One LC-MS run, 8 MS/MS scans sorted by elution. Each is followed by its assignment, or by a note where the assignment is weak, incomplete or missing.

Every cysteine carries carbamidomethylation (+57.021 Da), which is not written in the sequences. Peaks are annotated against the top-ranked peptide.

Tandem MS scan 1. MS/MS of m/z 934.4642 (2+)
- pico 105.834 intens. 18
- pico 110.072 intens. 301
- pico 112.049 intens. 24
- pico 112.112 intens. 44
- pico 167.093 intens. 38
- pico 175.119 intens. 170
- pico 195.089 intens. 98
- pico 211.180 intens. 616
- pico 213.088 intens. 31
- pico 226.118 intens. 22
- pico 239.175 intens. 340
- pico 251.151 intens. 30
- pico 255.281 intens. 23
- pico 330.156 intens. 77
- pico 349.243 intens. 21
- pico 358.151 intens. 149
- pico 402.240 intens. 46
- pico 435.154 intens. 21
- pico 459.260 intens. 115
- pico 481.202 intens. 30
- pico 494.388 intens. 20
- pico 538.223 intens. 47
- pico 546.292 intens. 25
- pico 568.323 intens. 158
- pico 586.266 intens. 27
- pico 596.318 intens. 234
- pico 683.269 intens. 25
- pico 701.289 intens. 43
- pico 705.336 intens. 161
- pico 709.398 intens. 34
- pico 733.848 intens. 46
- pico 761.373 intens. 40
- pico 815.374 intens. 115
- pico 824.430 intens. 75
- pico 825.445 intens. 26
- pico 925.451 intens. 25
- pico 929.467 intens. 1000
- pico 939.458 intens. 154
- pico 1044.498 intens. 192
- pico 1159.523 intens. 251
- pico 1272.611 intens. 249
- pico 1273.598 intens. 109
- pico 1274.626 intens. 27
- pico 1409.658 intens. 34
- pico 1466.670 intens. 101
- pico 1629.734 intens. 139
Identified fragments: y1 +R 175.12; y4 +EIE 546.29; y6 +SQ 761.37; y8 +PA 929.47; y9 +D 1044.50; y10 +D 1159.52; y11 +L 1272.61; y12 +H 1409.66; y12(2+) 705.34; y13 +G 1466.67; y13(2+) 733.85; y14 +Y 1629.73; y14(2+) 815.37; b2 +(+26)-IV 239.18; b3 +Y 402.24; b4 +G 459.26; b5 +H 596.32; b6 +L 709.40; b7 +D 824.43; b8 +D 939.46; a1 112.11; a2 211.18; a5 568.32; precursor-H2O(2+) 925.45; internal GH-CO 167.09; internal GH 195.09; internal DP 213.09; internal HL 251.15; internal YGH 358.15; internal HLDD 481.20; imm H 110.07
Proposed peptide: (+26)-IVYGHLDDPASQEIER 0.80

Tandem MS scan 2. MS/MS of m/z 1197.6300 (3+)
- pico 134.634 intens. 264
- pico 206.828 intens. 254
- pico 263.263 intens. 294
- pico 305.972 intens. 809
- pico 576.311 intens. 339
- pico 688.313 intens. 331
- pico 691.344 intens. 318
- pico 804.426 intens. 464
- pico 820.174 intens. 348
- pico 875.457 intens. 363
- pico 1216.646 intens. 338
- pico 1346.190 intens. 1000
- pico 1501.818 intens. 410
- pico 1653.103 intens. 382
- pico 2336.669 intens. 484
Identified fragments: y5 576.31; y6 +D 691.34; y7 +I 804.43; y8 +A 875.46; y11 +EVL 1216.65; y24(2+) 1346.19; y27(2+) +VIV 1501.82; b7 688.31
Proposed peptide: IDSGSEVIVGVN(deam)KYQLEKEDAVEVLAIDNTSVR 0.60; or IDSGSEVIVGVNKYQ(deam)LEKEDAVEVLAIDNTSVR 0.15; or IDSGSEVIVGVNKYQLEKEDAVEVLAIDNTSVR picked at isotope +1 0.15
Deamidation and a 13C precursor both add about 1 Da.
Taxon: Homo sapiens

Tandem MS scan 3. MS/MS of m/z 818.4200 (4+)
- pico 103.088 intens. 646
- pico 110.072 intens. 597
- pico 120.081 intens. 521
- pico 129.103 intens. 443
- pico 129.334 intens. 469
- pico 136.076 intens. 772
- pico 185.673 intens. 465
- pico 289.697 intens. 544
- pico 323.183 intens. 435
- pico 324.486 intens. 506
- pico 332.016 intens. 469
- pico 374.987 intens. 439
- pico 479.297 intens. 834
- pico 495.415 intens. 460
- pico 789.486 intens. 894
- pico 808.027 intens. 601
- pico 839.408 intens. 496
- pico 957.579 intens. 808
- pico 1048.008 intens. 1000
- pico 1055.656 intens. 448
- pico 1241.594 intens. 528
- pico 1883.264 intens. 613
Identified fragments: y7 789.49; y9 +PA 957.58; y9(2+) 479.30; b19(2+) 1048.01; y1-H2O 129.10; imm H 110.07; imm F 120.08; imm Y 136.08
Proposed peptide: AAGVLNYLKDTFTHTPSYDMSPAMLSVLVK picked at isotope +1 0.60

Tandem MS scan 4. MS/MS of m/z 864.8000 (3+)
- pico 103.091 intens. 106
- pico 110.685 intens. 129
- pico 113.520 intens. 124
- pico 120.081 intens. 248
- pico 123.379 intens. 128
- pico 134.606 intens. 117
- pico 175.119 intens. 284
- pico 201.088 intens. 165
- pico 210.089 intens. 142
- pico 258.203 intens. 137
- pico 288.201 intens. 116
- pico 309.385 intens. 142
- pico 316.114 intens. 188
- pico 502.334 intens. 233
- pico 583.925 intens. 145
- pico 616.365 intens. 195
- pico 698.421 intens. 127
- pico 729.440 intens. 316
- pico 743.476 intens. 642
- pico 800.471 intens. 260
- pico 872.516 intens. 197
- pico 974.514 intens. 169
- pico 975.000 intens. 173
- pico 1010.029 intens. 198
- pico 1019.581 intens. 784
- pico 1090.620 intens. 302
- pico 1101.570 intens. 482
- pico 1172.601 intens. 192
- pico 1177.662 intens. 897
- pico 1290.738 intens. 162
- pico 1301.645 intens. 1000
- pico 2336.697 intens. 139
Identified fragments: y1 +R 175.12; y2 +L 288.20; y4 +TI 502.33; y6 +LQ 743.48; y7 +E 872.52; y8 +F 1019.58; y9 +A 1090.62; y10 +S 1177.66; y11 +I 1290.74; b6 729.44; b7 +A 800.47; b10 +GED 1101.57; b11 +A 1172.60; b12 +E 1301.65; internal AE 201.09; internal EDA 316.11; imm F 120.08
Proposed peptide: RLFAQLAGEDAEISAFELQTILR picked at isotope +1 0.99
Elemental formula: C116H187N31O36; Calculated monoisotopic mass: 2590.3755 Da; Cleavages seen: 13 of 22; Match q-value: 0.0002; Taxon: Homo sapiens

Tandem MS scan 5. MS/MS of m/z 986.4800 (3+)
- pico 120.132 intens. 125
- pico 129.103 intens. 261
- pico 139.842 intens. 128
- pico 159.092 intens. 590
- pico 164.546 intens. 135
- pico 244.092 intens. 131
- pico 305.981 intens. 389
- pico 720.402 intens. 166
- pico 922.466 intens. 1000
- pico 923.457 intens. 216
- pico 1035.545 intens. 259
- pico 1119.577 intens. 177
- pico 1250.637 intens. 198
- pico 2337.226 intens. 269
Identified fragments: y6 720.40; y8 +SD 922.47; y9 +I 1035.55; y11 +SQ 1250.64; internal EN 244.09; imm W 159.09
Proposed peptide: IAKENLDVFCEAWESQISDMSTLLR picked at isotope +2 0.50; or IAKEN(deam)LDVFCEAWESQISDMSTLLR picked at isotope +1 0.10
Deamidation and a 13C precursor both add about 1 Da.

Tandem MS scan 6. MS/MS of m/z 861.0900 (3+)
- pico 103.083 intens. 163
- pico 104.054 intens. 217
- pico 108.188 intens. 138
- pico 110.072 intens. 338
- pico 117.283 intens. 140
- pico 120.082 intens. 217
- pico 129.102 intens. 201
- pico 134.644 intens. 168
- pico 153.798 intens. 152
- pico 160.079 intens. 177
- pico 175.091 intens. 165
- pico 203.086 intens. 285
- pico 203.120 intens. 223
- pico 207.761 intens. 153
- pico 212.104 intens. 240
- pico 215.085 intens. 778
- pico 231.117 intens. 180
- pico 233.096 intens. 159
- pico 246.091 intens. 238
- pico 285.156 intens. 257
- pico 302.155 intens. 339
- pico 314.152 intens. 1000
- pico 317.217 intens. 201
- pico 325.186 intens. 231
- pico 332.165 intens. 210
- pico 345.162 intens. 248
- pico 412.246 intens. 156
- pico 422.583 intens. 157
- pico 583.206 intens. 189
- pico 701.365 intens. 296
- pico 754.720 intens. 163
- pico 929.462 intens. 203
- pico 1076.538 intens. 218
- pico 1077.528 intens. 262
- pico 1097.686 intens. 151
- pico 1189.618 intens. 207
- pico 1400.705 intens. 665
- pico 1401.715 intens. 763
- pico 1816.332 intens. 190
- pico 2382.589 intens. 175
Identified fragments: y3 +GLK 317.22; y8 929.46; y9 +F 1076.54; y10 +L 1189.62; y12 +PN 1400.71; b2 +MT 233.10; b3 +V 332.17; y1-H2O 129.10; b2-H2O 215.09; b3-H2O 314.15; internal AM-CO 175.09; internal AM 203.09; internal VM-CO 203.12; internal PN 212.10; internal VM 231.12; internal MN 246.09; internal NVA 285.16; internal VAM 302.16; internal PNL 325.19; imm M 104.05; imm H 110.07; imm F 120.08; y12 iso1 1401.72
Proposed peptide: MTVMNVAMVMAPNLFMCHALGLK picked at isotope +2 0.55; or MTVMNVAMVMAPN(deam)LFMCHALGLK picked at isotope +1 0.30; or MTVMN(deam)VAMVMAPNLFMCHALGLK picked at isotope +1 0.05
Deamidation and a 13C precursor both add about 1 Da.
Taxon: Homo sapiens

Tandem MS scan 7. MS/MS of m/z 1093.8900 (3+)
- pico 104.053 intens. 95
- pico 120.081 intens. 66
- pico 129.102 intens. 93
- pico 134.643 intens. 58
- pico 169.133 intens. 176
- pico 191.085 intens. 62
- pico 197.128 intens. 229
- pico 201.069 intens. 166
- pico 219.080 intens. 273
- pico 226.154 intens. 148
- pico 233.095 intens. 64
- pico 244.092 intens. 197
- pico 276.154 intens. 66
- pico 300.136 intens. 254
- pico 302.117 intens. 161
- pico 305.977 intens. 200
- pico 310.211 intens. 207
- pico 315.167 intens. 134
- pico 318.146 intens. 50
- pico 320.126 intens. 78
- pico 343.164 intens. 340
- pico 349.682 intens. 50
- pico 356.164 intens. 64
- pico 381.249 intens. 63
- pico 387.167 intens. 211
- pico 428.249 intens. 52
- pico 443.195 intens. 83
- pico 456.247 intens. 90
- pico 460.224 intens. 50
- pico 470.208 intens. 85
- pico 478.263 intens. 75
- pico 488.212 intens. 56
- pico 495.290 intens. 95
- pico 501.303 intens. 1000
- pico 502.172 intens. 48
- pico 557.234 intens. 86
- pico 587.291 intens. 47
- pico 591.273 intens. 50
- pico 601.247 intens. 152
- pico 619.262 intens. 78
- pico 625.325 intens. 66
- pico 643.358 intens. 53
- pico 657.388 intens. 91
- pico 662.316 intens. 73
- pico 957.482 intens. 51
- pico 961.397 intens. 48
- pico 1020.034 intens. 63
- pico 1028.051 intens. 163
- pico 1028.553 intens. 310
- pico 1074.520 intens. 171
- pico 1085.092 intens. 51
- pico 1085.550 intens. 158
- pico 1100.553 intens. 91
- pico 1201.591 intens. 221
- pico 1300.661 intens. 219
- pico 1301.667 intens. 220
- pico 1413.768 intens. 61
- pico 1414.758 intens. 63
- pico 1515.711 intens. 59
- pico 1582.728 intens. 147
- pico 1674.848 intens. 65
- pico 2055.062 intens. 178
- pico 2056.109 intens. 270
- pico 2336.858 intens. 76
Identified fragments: y2 +EK 276.15; y4 +PK 501.30; y6 +GV 657.39; y10 1100.55; y11 +T 1201.59; y12 +V 1300.66; y13 +I 1413.77; y15 +NF 1674.85; y19 2055.06; y19(2+) 1028.05; b2 +MS 219.08; b3 +V 318.15; y1-H2O 129.10; b2-H2O 201.07; b3-H2O 300.14; b4-H2O 387.17; b6-H2O 619.26; b15-NH3 1515.71; a2 191.09; internal N(deam)GA 244.09; internal SMT-H2O 302.12; internal VIP 310.21; internal SMT 320.13; internal AVIP 381.25; internal PVLAN 495.29; imm M 104.05; imm F 120.08; y19(2+) iso1 1028.55; y12 iso1 1301.67
Proposed peptide: MSVSMTMN(deam)GAVIPVLANFIVTGEEQGVPKEK picked at isotope +2 0.60; or MSVSMTMNGAVIPVLAN(deam)FIVTGEEQGVPKEK picked at isotope +2 0.25; or MSVSMTMNGAVIPVLANFIVTGEEQGVPKEK picked at isotope +3 0.05
Deamidation and a 13C precursor both add about 1 Da.
Taxon: Homo sapiens

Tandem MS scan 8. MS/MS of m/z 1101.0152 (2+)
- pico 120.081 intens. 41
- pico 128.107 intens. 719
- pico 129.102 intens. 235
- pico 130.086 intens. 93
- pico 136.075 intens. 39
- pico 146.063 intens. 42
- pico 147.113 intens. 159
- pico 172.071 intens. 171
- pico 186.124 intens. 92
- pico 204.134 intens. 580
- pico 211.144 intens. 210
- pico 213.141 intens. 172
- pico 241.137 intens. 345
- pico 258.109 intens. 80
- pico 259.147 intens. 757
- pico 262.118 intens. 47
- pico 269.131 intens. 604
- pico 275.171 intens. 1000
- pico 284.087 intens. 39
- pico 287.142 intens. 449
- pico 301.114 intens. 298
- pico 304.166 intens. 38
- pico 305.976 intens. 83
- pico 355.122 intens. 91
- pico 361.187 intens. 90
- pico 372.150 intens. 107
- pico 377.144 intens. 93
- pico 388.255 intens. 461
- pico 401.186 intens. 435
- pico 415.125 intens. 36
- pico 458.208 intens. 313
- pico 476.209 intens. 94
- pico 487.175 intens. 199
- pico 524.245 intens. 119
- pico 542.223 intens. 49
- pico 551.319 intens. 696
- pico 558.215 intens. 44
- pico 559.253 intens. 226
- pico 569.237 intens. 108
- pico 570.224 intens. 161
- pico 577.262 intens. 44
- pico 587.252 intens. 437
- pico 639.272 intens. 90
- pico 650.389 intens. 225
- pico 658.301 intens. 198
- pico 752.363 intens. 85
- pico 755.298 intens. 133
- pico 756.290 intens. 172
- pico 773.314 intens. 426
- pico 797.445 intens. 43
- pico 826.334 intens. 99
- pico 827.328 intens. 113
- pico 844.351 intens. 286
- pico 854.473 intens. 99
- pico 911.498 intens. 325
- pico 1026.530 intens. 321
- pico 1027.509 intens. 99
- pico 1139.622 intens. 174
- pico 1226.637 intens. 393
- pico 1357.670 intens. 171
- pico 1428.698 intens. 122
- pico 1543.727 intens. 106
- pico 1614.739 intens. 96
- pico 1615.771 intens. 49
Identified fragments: y1 +K 147.11; y2 +G 204.13; y3 +A 275.17; y4 +I 388.26; y5 +Y 551.32; y6 +V 650.39; y7 +F 797.45; y8 +G 854.47; y9 +G 911.50; y10 +D 1026.53; y11 +L 1139.62; y12 +S 1226.64; y13 +M 1357.67; y14 +A 1428.70; y15 +D 1543.73; b2 +(ac)-IM 287.14; b3 +N 401.19; b4 +G 458.21; b5 +E 587.25; b7 +AD 773.31; b8 +A 844.35; y1-H2O 129.10; y1-NH3 130.09; y2-H2O 186.12; b2-H2O 269.13; b5-H2O 569.24; b5-NH3 570.22; b7-H2O 755.30; b7-NH3 756.29; b8-H2O 826.33; b8-NH3 827.33; a1 128.11; a2 259.15; a5 559.25; internal NG 172.07; internal GEA 258.11; internal GGF 262.12; internal NGE 301.11; internal GFV 304.17; internal GGFV 361.19; internal NGEA 372.15; internal DGGF 377.14; imm F 120.08; imm Y 136.08
Proposed peptide: (ac)-IMNGEADAMSLDGGFVYIAGK 0.75

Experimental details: Source species: Homo sapiens. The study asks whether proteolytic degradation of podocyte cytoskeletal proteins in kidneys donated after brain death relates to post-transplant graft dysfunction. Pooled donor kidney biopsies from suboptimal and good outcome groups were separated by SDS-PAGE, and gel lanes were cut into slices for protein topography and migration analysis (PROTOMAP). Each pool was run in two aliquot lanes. Experimental condition: run type: fraction series; material: kidney cortex biopsy, pooled; fraction: gel slice 09. Digested with trypsin. The data come from Q Exactive HF.